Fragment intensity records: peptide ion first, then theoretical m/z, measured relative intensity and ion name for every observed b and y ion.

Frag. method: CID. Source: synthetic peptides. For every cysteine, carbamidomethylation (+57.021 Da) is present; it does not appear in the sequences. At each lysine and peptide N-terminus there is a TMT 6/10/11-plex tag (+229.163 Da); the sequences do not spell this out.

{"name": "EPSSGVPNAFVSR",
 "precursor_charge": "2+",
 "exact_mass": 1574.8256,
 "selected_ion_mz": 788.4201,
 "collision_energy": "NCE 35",
 "peak_list": [[262.151,10,"y2+"],[359.213,450,"b1+"],[361.219,10,"y3+"],[456.266,10,"b2+"],[508.288,20,"y4+"],[543.298,30,"b3+"],[579.325,30,"y5+"],[609.317,10,"y12++"],[630.330,40,"b4+"],[687.351,230,"b5+"],[693.368,10,"y6+"],[790.421,40,"y7+"],[889.489,30,"y8+"],[946.510,80,"y9+"],[997.515,30,"b8+"],[1033.542,70,"y10+"],[1068.552,50,"b9+"],[1120.575,40,"y11+"],[1215.621,40,"b10+"],[1217.627,999,"y12+"],[1314.689,30,"b11+"],[1401.721,30,"b12+"]]}

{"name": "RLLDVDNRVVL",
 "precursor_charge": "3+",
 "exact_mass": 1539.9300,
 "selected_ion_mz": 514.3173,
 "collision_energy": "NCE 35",
 "peak_list": [[193.639,20,"b1++"],[306.723,20,"b3++"],[364.237,549,"b4++"],[413.771,30,"b5++"],[471.285,999,"b6++"],[486.340,10,"y4+"],[499.355,20,"b2+"],[528.306,20,"b7++"],[600.383,360,"y5+"],[606.357,20,"b8++"],[612.439,10,"b3+"],[655.891,20,"b9++"],[705.425,10,"b10++"],[715.410,50,"y6+"],[814.478,190,"y7+"]]}

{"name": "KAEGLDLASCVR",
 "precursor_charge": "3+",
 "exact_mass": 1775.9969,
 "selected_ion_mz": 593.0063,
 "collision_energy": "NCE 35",
 "peak_list": [[175.119,30,"y1+"],[274.187,20,"y2+"],[294.218,60,"b1++"],[329.736,40,"b2++"],[394.258,270,"b3++"],[422.768,120,"b4++"],[434.218,20,"y3+"],[479.310,110,"b5++"],[521.250,80,"y4+"],[536.824,999,"b6++"],[560.277,20,"y10++"],[628.884,260,"b8++"],[658.465,20,"b2+"],[672.400,70,"b9++"],[705.371,430,"y6+"],[752.416,50,"b10++"],[787.508,20,"b3+"],[801.950,110,"b11++"],[820.398,90,"y7+"],[844.529,10,"b4+"],[933.482,20,"y8+"],[957.613,10,"b5+"],[990.504,100,"y9+"],[1072.640,10,"b6+"],[1119.546,20,"y10+"],[1190.583,40,"y11+"]]}